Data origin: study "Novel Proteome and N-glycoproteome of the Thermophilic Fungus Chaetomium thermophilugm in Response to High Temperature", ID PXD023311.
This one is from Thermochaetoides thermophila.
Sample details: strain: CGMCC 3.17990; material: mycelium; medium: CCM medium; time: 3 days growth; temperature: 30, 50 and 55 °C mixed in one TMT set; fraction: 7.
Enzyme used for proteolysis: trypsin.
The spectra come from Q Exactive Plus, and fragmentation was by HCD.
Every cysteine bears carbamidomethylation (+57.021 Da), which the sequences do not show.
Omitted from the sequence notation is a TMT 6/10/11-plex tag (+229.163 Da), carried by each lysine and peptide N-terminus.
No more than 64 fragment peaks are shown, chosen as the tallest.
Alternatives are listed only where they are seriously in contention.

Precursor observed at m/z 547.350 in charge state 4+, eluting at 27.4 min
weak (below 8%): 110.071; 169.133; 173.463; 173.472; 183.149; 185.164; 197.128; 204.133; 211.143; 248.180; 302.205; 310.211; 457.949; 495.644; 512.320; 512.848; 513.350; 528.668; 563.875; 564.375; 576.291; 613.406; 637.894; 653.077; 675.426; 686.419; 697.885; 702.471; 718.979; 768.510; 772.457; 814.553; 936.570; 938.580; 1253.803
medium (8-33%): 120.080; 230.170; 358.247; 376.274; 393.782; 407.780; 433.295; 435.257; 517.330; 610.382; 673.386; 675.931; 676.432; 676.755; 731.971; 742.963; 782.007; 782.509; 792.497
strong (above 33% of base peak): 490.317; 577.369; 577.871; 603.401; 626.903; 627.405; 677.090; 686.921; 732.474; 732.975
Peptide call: unassigned
Precursor neutral mass: 2185.371 Da